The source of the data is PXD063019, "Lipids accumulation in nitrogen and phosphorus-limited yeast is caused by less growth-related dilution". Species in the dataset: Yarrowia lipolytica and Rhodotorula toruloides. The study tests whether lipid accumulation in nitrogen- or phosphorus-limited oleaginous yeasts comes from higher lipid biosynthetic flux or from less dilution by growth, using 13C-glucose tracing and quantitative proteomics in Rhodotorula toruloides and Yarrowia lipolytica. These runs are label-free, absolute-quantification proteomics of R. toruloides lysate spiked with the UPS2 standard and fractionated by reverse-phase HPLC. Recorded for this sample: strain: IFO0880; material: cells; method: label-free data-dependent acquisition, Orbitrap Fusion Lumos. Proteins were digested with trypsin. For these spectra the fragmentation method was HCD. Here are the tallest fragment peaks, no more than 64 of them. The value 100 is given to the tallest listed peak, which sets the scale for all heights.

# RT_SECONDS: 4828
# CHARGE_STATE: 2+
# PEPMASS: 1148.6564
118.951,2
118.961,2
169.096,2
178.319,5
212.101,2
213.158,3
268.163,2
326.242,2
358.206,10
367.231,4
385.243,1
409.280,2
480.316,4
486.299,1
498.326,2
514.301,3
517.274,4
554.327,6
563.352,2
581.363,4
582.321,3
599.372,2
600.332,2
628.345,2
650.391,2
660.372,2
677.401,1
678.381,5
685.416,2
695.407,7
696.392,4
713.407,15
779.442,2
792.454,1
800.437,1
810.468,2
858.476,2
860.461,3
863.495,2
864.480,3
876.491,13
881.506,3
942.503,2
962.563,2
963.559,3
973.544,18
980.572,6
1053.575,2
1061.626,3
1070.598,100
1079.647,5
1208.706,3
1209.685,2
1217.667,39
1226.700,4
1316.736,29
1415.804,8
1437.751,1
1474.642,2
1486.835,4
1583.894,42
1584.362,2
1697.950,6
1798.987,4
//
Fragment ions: y(3) (358.206), y(5) (554.327), y(7) (779.442), y(8) (876.491), y(9) (973.544), y(10) (1070.598), y(11) (1217.667), y(12) (1316.736), y(13) (1415.804), y(14) (1486.835), y(15) (1583.894), y(15) 2+ (792.454), y(16) (1697.950), y(17) (1798.987), b(2) (213.158), b(3) (326.242), b(5) (498.326), b(6) (599.372), b(7) (713.407), b(8) (810.468), b(9) (881.506), b(10) (980.572), b(11) (1079.647), b(12) (1226.700), y(10)-NH3 (1053.575), b(4)-H2O (409.280), b(5)-H2O (480.316), b(6)-H2O (581.363), b(7)-H2O (695.407), b(7)-NH3 (696.392), b(9)-H2O (863.495), b(9)-NH3 (864.480), b(10)-H2O (962.563), b(10)-NH3 (963.559), b(11)-H2O (1061.626), b(12)-H2O (1208.706), b(12)-NH3 (1209.685), PA internal (169.096), NP internal (212.101), PAV internal (268.163), PAVV internal (367.231), PAVVF internal (514.301), PPPPQ internal (517.274)
Peptide call: VLLTATNPAVVFPPPPQPVPNK - 0.99
Elemental formula: C109H174N26O28
Calculated monoisotopic mass: 2295.2991 Da
Explained intensity: 90%
Backbone bonds with an ion: 15 of 21
Order not fixed by the main ion series: V1-L2, T4-A5, P16-Q17, P18-V19, P20-K22